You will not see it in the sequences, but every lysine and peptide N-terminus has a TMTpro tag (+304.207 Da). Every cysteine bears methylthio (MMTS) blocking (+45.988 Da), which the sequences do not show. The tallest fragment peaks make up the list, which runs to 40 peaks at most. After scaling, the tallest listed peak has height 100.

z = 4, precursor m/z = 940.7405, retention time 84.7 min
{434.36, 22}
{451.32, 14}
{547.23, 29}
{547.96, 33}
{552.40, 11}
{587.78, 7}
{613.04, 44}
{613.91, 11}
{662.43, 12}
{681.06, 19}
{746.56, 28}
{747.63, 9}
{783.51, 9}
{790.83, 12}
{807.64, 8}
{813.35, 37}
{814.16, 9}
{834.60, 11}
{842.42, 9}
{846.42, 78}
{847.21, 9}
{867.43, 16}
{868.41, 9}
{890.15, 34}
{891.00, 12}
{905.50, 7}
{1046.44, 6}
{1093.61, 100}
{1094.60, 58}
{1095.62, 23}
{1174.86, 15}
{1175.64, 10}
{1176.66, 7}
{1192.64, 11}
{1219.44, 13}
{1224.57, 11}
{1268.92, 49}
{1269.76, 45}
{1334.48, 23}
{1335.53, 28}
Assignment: TAELSVVSTSVISEQSEQSVAVMPEPSMTK, probability 0.90
PTMs: only the fixed ones | Elemental formula: C148[13C]14H273N35[15N]4O57S2 | Monoisotopic mass: 3758.9455 Da | Mass error: -3.4 ppm | Matched intensity: 55% | Protein: Protein SON (SON, P18583) | Residues whose order the peaks leave open: T1-V6, V7-S8, S10-I12, S13-Q18, S19-A21, P24-E25, P26-M28
Identified fragments: 434.36 y5(2+) or y1-NH3 | 451.32 y1 | 547.23 y7(2+) | 552.40 y2 | 613.04 y8(2+) | 662.43 y9(2+) | 746.56 b12(2+) | 790.83 y12(2+) | 867.43 y5 | 868.41 y5 isotope | 905.50 b6 | 1093.61 y7 | 1094.60 y7 isotope | 1192.64 b9 | 1219.44 b21(2+) | 1224.57 y8 | 1268.92 b22(2+) | 1334.48 b23(2+) | 1335.53 y22(2+)

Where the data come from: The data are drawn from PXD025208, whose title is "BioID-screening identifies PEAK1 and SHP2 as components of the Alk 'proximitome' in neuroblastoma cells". Sampled organism(s): Homo sapiens. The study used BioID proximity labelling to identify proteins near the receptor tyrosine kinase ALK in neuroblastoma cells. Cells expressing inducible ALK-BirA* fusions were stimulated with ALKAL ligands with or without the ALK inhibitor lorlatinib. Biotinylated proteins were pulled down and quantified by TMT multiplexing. The sample: strain: neuroblastoma cell line expressing inducible ALK-BirA*; material: cells; extract: streptavidin pull-down of biotinylated proteins. Digestion of the proteins employed trypsin. Instrument and fragmentation method: Orbitrap Fusion Lumos, CID. The fragment scans are low resolution (about ±0.5 m/z).